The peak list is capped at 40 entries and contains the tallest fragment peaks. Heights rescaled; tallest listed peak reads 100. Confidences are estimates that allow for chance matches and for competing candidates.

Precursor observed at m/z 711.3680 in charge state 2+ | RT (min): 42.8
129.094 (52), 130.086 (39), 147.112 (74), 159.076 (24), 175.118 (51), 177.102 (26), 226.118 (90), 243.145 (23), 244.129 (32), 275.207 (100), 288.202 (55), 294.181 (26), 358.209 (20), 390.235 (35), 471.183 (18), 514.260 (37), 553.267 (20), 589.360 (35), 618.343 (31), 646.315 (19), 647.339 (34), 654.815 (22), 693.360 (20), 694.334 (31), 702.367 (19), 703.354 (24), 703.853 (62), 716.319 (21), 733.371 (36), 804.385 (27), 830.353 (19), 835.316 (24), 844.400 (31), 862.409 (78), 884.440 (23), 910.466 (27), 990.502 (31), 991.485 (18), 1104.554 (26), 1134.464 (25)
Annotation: y1 = 147.112, y2 = 275.207, y3 = 390.235, y5 = 618.343, y6 = 733.371, y7 = 862.409, y8 = 990.502, y9 = 1104.554, y11 2+ = 654.815, b7 = 804.385, y1-NH3 = 130.086, y7-H2O = 844.400, y11-NH3 2+ = 646.315, precursor-H2O 2+ = 702.367, NK internal = 243.145, DK internal = 244.129
Suggested sequence: LGFNKEDLDDKK
Match probability: 99%
Close rivals: none
Molecular formula: C62H100N16O22 | Calculated monoisotopic mass: 1420.7198 Da | Precursor mass error: +1.2 ppm | Share of listed intensity explained: 44% | Cleavages seen: 9 of 11

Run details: Sample conditions: organism: Cuerna striata; material: spermatostyles (pooled from several males); extract: SDS-PAGE gel slice, in-gel tryptic digest; fraction: gel slice 4. For digestion, trypsin was used. Spectrometer: Orbitrap Fusion Lumos.